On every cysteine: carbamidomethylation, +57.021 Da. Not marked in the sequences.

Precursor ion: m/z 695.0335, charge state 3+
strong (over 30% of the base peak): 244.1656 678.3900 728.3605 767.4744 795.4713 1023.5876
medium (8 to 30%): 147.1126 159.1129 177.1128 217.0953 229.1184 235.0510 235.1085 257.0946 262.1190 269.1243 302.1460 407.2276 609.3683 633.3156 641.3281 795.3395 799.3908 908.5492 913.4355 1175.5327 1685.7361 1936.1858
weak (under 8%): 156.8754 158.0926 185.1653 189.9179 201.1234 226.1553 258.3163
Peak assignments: y1 at 147.1126; y2 at 244.1656; y3 at 407.2276; y5 at 641.3281; y6 at 728.3605; y7 at 799.3908; y8 at 913.4355; y10 at 1175.5327; b5 at 609.3683; b7 at 795.4713; b8 at 908.5492; b9 at 1023.5876; y2-H2O at 226.1553; b2-NH3 at 269.1243; b6-H2O at 678.3900; a7 at 767.4744; int LS at 201.1234; int SF-H2O at 217.0953; int ID at 229.1184; int SF at 235.1085; int FN at 262.1190
Peptide call: ERPLLSVIDFNASSFYPK (0.99)
PTMs: none; Calculated monoisotopic mass: 2082.0786 Da; Intensity explained: 83%; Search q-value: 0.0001; Source protein: DNA replication regulator protein HobA (hobA, O25828); Protein positions: 76-93; Taxon: Helicobacter pylori; Neutral mass: 2082.079 Da

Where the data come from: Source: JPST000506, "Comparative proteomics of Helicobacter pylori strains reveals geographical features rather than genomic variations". Experimental condition: organism: Helicobacter pylori. The protein sample was treated with trypsin for digestion.